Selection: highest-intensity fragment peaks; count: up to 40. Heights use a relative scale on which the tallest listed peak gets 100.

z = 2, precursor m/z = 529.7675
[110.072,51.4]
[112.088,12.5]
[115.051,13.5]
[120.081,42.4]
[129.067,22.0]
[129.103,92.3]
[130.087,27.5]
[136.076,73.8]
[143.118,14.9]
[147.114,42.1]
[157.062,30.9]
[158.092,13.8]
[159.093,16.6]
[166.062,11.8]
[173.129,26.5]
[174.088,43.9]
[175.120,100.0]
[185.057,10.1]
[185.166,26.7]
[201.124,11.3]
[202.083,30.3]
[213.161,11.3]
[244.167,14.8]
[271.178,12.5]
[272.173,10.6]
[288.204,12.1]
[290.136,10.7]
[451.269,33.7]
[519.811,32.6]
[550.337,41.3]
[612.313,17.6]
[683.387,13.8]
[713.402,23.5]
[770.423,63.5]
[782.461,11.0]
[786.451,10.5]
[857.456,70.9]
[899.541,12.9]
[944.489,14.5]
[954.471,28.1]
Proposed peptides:
1. NSSGYVYLR [99%]
PTMs: none
Formula: C47H71N13O15
Calculated monoisotopic mass: 1057.5193 Da
Precursor error: +1.1 ppm
Bond coverage: 8 of 8
Observed mass: 1057.520 Da
Labelled peaks: 175.120 = y1 | 288.204 = y2 | 451.269 = y3 | 550.337 = y4 | 713.402 = y5 | 770.423 = y6 | 857.456 = y7 | 944.489 = y8 | 202.083 = b2 | 158.092 = y1-NH3 | 271.178 = y2-NH3 | 185.057 = b2-NH3 | 174.088 = a2 | 112.088 = R-NH3 immonium | 136.076 = Y immonium
Likely co-fragmented peptide: RLGLENVVR (2+), giving 683.387 = b6 | 782.461 = b7 | 786.451 = y7 | 899.541 = y8

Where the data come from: The digestion used trypsin. The fragments were produced by HCD.